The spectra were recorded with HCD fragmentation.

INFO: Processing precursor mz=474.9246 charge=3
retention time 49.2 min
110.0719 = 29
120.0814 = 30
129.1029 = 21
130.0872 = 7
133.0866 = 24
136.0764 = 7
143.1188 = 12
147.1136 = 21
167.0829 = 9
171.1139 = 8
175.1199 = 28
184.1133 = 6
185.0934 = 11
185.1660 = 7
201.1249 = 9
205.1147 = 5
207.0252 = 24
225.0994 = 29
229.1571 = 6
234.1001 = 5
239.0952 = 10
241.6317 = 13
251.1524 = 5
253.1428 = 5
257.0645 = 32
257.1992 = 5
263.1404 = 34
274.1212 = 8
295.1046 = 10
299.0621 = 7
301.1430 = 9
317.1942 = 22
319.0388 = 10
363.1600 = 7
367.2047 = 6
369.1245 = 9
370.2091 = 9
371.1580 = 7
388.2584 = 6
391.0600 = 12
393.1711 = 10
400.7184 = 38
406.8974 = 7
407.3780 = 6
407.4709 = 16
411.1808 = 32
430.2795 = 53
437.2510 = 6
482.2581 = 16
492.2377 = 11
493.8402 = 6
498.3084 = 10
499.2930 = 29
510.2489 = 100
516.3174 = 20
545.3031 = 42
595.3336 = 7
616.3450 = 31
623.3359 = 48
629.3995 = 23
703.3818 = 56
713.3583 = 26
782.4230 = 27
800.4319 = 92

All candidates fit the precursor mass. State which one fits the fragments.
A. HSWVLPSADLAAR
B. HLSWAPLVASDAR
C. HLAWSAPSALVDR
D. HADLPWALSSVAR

Best fit: A

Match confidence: confident, 99%
Fragment assignments: 110.0719 [imm H]; 167.0829 [PS-18 internal]; 175.1199 [y1]; 185.0934 [PS internal]; 225.0994 [b2]; 274.1212 [SW internal]; 317.1942 [y3]; 371.1580 [PSAD internal]; 393.1711 [b3-18]; 400.7184 [y8^2+]; 411.1808 [b3]; 430.2795 [y4]; 492.2377 [b4-18]; 510.2489 [b4]; 545.3031 [y5]; 616.3450 [y6]; 623.3359 [b5]; 703.3818 [y7]; 782.4230 [y8-18]; 800.4319 [y8]